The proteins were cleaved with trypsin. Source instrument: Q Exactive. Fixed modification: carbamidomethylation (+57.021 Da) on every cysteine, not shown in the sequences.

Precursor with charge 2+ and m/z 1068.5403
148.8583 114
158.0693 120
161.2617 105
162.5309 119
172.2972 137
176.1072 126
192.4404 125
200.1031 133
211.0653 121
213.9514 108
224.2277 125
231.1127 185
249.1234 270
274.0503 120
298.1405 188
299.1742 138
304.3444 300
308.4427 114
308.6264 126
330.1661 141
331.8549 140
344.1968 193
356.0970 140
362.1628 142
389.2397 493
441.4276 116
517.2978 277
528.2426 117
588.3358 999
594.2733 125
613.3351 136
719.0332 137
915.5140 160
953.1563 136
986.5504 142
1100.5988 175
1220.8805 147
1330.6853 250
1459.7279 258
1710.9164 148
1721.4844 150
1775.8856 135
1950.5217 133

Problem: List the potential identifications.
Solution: FTIDSLETENADLVAQIEK [firm]

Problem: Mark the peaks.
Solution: 200.1031: int. AQ, 231.1127: b2-H2O, 249.1234: b2, 299.1742: int. VAQ, 330.1661: int. TID, 344.1968: b3-H2O, 389.2397: y3, 517.2978: y4, 588.3358: y5, 915.5140: y8, 986.5504: y9, 1100.5988: y10, 1330.6853: y12, 1459.7279: y13

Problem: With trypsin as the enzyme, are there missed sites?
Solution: No missed cleavages.